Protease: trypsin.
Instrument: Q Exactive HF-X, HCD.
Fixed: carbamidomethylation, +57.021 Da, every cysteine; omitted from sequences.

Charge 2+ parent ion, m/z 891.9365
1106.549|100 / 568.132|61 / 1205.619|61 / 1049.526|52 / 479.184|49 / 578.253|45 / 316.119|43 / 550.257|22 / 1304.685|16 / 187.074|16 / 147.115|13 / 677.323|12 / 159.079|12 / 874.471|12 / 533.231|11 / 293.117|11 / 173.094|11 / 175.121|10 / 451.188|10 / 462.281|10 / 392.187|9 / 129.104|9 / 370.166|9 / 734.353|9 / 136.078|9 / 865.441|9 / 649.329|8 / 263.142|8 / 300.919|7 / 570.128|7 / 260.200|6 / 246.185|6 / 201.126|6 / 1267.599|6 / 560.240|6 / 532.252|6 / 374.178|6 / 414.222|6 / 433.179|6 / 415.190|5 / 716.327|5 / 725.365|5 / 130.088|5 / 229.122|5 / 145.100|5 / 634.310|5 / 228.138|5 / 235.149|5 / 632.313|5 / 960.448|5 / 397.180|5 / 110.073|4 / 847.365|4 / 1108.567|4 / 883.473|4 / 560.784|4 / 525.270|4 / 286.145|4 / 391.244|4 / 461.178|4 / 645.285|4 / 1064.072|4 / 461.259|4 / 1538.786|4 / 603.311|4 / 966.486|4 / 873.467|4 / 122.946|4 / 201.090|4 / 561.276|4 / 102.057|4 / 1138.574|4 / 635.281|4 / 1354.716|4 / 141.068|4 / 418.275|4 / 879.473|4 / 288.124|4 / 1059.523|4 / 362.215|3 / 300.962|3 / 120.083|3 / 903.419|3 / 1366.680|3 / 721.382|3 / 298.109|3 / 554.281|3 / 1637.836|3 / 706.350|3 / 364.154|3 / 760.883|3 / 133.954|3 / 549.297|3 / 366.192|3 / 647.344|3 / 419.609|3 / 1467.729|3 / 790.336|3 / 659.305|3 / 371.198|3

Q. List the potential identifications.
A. N[Deamidated]AEYVVGPSGSCVAMLK
P(correct): 99%

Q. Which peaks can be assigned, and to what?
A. immonium E (102.057), y1-H2O+ (129.104), y1-NH3+ (130.088), immonium Y (136.078), y1+ (147.115), a2+ (159.079), internal AE-CO (173.094), b2+ (187.074), internal AE (201.090), internal YV-CO (235.149), y2+ (260.200), internal YV (263.142), a3+ (288.124), internal EY (293.117), b3-H2O+ (298.109), b3+ (316.119), internal AEY (364.154), internal EYV-H2O (374.178), y3+ (391.244), internal EYV (392.187), a4+ (451.188), b4-H2O+ (461.178), y4+ (462.281), b4+ (479.184), y10++ (525.270), a5+ (550.257), b5-H2O+ (560.240), b5+ (578.253), y12++ (603.311), a6+ (649.329), b6-H2O+ (659.305), b6+ (677.323), a7+ (706.350), b7-H2O+ (716.327), y6+ (721.382), b7+ (734.353), y8+ (865.441), y10+ (1049.526), y11+ (1106.549), y12+ (1205.619), y13+ (1304.685)

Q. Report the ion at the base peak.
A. The ion y11+ gives the peak at m/z 1106.549; it corresponds to the last 11 residues (GPSGSCVAMLK), charge 1+.

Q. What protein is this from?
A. Iron-sulfur oxidase component (lutA, A0A1D2K8Z4, Brochothrix thermosphacta), residues 68 to 84.

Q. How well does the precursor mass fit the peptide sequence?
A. Calc. m/z 891.9237, error +14.4 ppm.

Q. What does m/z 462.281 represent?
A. Identity of m/z 462.281: y4+ - the last 4 residues (AMLK), charge 1+.